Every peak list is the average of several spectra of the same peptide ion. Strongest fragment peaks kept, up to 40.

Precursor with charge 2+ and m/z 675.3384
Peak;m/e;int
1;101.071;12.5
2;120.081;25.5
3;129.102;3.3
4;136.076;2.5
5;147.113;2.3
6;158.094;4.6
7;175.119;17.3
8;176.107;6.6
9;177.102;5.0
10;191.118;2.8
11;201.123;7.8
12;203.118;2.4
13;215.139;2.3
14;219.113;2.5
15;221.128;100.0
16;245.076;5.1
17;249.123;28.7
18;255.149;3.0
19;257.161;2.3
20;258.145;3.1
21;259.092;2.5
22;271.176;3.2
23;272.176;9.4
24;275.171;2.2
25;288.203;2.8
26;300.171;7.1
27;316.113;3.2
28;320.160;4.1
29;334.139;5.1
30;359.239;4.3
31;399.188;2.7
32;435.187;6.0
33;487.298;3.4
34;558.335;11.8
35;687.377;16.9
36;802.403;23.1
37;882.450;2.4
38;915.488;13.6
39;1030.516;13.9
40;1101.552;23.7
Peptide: TFADIDEAQALR
How sure: very strong
Alternative assignments: -
Mods: none; Formula: C58H92N16O21; Bonds covered: 10 of 11; Stretches of unproven order: T1-F2
Fragment matches: 101.071 (imm. Q), 120.081 (imm. F), 158.094 (y1-NH3+), 175.119 (y1+), 191.118 (int. FA-CO), 219.113 (int. FA), 221.128 (a2+), 245.076 (int. DE), 249.123 (b2+), 271.176 (y2-NH3+), 288.203 (y2+), 316.113 (int. DEA), 320.160 (b3+), 334.139 (int. FAD), 359.239 (y3+), 435.187 (b4+), 487.298 (y4+), 558.335 (y5+), 687.377 (y6+), 802.403 (y7+), 915.488 (y8+), 1030.516 (y9+), 1101.552 (y10+)

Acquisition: The sample was sourced from Escherichia coli. For these spectra the fragmentation method was HCD.